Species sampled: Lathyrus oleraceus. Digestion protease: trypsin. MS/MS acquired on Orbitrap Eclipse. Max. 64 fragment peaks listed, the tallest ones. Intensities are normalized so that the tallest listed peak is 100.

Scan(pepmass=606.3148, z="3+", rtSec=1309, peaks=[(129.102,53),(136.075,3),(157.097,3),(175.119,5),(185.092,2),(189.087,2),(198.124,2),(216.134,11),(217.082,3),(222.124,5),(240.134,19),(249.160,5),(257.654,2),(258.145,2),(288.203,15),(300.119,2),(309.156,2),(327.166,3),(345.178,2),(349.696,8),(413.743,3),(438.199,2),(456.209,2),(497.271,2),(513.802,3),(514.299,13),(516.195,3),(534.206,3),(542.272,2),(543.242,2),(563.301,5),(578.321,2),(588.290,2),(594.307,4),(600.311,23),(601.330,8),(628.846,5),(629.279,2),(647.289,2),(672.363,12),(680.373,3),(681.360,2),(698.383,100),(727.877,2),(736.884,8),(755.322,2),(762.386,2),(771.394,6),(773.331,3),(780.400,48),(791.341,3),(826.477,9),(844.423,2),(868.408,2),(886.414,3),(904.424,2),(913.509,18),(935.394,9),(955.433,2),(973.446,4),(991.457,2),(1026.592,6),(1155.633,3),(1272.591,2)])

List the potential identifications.
EKSESTELSKPSPEIR (0.99)

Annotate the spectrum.
int PS-CO 157.097 | y(1)+ 175.119 | int PS 185.092 | int ST 189.087 | int KS-H2O 198.124 | int KS 216.134 | int SE 217.082 | b(2)-H2O+ 240.134 | y(4)++ 257.654 | b(2)+ 258.145 | y(2)+ 288.203 | b(3)-H2O+ 327.166 | b(3)+ 345.178 | y(6)++ 349.696 | y(7)++ 413.743 | b(4)-H2O+ 456.209 | y(4)-NH3+ 497.271 | y(9)++ 513.802 | y(4)+ 514.299 | b(5)-H2O+ 543.242 | y(15)+++ 563.301 | y(10)++ 578.321 | parent-H2O+++ 600.311 | y(5)+ 601.330 | y(11)++ 628.846 | y(12)++ 672.363 | y(6)-H2O+ 680.373 | y(6)-NH3+ 681.360 | y(6)+ 698.383 | y(13)-H2O++ 727.877 | y(13)++ 736.884 | y(14)-H2O++ 771.394 | b(7)-H2O+ 773.331 | y(14)++ 780.400 | b(7)+ 791.341 | y(7)+ 826.477 | b(8)-H2O+ 886.414 | b(8)+ 904.424 | y(8)+ 913.509 | b(9)-H2O+ 973.446 | b(9)+ 991.457 | y(9)+ 1026.592 | y(10)+ 1155.633